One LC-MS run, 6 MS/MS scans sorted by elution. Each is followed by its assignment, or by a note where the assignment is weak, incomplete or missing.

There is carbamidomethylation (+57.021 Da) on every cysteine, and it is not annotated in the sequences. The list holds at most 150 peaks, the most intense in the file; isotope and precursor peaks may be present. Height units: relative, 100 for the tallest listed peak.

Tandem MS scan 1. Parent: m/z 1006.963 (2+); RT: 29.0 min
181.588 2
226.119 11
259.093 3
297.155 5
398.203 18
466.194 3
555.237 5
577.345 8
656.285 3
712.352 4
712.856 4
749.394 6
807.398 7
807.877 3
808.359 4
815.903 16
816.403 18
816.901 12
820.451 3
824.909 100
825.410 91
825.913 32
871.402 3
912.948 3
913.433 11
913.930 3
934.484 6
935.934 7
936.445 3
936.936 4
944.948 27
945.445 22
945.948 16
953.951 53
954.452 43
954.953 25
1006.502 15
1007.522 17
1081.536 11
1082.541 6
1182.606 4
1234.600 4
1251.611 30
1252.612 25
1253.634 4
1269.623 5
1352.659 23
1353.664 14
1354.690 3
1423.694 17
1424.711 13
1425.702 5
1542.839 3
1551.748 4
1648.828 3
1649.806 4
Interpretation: unknown

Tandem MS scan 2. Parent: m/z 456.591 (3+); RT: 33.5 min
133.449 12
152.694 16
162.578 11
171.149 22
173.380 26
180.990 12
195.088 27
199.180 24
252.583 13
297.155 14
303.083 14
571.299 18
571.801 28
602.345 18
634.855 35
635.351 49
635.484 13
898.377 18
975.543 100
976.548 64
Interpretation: VVGHPYLQLWR [70%]
Assigned peaks:
602.345: y4
975.543: y7
634.855: y10++
171.149: a2
976.548: y7 isotope

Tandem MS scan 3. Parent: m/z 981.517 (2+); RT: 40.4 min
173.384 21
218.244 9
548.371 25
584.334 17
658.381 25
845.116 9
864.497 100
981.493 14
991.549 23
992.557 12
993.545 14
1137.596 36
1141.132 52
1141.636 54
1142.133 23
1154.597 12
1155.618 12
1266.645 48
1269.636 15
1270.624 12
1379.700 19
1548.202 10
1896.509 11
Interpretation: IRELARSEAEHSTHGLR [60%]
Assigned peaks:
1155.618: b10
1379.700: b12
1137.596: b10-H2O

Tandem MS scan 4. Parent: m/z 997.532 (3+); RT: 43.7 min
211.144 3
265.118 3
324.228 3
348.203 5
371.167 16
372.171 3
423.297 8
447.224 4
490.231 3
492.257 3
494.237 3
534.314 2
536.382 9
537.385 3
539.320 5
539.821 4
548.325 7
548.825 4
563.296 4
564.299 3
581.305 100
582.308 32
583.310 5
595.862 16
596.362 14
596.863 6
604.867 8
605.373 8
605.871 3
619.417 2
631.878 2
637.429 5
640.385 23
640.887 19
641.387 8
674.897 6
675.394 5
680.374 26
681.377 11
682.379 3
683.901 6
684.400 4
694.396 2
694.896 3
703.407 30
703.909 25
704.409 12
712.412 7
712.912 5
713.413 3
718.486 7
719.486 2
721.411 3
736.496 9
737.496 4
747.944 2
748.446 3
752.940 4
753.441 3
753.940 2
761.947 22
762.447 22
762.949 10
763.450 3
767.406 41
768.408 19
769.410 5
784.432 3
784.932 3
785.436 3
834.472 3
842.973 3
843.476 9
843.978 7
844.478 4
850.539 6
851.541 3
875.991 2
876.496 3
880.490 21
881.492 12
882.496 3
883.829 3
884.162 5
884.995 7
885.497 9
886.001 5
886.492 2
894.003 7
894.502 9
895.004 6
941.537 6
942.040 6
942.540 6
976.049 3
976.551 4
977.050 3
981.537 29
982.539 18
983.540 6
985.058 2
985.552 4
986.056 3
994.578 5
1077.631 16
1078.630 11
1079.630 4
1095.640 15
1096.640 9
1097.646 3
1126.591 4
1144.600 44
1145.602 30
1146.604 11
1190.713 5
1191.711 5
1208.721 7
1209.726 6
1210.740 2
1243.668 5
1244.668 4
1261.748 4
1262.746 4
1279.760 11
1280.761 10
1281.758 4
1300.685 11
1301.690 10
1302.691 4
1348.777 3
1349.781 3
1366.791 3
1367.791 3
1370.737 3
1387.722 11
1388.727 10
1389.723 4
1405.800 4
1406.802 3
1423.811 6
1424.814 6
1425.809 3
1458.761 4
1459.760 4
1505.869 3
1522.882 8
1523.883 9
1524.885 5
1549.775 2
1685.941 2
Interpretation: none found

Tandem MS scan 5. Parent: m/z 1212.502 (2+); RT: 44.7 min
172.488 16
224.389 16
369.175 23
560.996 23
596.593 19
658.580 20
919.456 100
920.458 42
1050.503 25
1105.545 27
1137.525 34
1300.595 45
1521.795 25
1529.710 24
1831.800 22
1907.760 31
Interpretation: GDLTMDDFNDYSMPFEELER [60%]
Assigned peaks:
919.456: y7
1050.503: y8
1137.525: y9
1300.595: y10
369.175: b4-H2O
920.458: y7 isotope

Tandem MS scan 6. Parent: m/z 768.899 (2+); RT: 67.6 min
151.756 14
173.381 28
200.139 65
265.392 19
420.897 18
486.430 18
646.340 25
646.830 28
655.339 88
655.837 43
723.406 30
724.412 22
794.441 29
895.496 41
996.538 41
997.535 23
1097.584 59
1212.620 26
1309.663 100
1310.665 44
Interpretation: unidentified

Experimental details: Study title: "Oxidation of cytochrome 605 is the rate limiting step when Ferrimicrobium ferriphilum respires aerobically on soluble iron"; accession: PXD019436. Species: Ferrimicrobium acidiphilum DSM 19497. Digest: trypsin. For these measurements the instrument was Orbitrap Fusion and fragmentation was done by HCD.